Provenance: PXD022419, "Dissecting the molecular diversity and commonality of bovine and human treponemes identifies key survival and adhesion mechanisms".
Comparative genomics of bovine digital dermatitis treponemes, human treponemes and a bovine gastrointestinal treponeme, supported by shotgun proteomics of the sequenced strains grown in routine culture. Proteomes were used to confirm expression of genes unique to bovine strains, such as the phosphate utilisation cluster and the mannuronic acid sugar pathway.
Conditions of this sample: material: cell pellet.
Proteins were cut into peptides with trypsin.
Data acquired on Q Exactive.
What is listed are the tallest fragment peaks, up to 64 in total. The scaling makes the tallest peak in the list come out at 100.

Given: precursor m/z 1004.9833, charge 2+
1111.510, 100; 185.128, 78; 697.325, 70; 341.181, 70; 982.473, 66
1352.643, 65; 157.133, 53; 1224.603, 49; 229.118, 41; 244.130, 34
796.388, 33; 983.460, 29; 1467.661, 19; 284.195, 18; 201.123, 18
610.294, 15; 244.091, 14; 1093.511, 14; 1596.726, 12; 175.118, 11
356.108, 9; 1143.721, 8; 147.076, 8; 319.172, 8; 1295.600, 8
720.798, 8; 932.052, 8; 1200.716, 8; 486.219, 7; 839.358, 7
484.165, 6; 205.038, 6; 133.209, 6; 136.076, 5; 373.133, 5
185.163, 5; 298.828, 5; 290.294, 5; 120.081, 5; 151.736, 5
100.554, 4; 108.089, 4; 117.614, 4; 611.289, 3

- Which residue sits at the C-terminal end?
  R, that is, arginine.

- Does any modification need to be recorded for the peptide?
  None.

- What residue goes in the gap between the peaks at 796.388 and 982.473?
  The peaks are 186.085 apart, matching tryptophan (W) with residue mass 186.079.

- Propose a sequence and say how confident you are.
  AIVEEDGAIEWVSGSFGSR
Probability correct: 0.99

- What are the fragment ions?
  imm(F)	120.08
a2+	157.13
y1+	175.12
b2+	185.13
internal VE-CO	201.12
internal VE	229.12
internal DGA	244.09
internal VSG	244.13
b3+	284.20
y3+	319.17
internal EDGA	373.13
y6+	610.29
y7+	697.33
y8+	796.39
y9+	982.47
y10-H2O+	1093.51
y10+	1111.51
y11+	1224.60
y13+	1352.64
y14+	1467.66
y15+	1596.73